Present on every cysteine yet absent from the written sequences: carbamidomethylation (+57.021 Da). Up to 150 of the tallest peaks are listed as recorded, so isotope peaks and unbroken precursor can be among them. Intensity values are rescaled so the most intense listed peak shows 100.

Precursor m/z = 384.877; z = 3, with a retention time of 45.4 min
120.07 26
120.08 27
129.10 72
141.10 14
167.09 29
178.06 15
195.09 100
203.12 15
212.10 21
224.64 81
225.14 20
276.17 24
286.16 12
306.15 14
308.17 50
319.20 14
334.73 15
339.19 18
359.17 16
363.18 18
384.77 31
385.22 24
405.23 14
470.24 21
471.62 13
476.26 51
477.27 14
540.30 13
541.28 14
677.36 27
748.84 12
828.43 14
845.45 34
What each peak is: y1 120.07, imm(F) 120.08, b4++ 203.12, b3 308.17, y3 319.20, y6++ 339.19, int. PNF 359.17, int. GHPA 363.18, b4 405.23, b5 476.26, y6 677.36, y8-NH3 828.43, y8 845.45
Rank 1: IGHPAPNFKAT - confident
Chemical formula: C53H81N15O14
Share of listed intensity explained: 37%
Cleavages seen: 5 of 10
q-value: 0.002
Protein's organism: Homo sapiens

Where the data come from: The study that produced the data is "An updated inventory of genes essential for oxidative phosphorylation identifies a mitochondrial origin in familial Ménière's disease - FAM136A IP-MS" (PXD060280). Origin (species): Homo sapiens. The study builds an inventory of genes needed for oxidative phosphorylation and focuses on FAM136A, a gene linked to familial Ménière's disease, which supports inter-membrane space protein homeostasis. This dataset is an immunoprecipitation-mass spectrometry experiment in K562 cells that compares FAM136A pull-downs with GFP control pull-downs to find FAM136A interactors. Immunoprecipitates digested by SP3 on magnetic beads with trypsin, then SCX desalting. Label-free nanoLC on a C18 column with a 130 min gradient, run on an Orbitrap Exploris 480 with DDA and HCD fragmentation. Proteolysis was carried out with trypsin. Mass spectrometer: Orbitrap Exploris 480. Fragmentation method: HCD.